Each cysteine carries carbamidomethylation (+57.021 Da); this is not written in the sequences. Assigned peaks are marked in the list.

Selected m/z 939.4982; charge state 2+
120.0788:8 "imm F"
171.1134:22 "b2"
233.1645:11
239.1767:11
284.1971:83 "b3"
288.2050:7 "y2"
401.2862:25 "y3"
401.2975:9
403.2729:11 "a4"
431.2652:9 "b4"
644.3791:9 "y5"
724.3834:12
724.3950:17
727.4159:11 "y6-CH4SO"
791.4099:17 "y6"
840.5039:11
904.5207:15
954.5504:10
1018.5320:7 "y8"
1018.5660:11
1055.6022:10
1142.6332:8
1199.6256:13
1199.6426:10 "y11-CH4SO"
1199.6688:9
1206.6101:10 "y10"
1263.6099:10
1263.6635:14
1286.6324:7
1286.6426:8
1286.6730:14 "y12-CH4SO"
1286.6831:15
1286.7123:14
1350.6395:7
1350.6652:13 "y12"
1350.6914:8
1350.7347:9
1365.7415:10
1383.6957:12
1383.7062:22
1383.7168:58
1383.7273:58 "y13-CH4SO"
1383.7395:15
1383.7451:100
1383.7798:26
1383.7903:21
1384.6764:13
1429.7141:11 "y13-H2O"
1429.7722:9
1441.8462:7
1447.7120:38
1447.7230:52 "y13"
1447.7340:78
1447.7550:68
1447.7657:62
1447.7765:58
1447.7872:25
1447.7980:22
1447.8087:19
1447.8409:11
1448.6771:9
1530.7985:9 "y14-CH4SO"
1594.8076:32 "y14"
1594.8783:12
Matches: {"GIIFPSGSTNLM[+15.9949]QDILR": "moderate", "GLIFPSGSTNLM[+15.9949]QDILR": "very low"}
The sequence fits with Ile and with Leu.
Precursor neutral mass: 1876.982 Da

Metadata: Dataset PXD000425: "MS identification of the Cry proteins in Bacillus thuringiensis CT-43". Organism(s): Bacillus thuringiensis. Cry proteins extracted, separated by SDS-PAGE; bands tryptically digested and analysed by LC-MS/MS; spectra searched with Mascot against the strain CT-43 protein database. Conditions of this sample: strain: CT-43. Digestion: trypsin.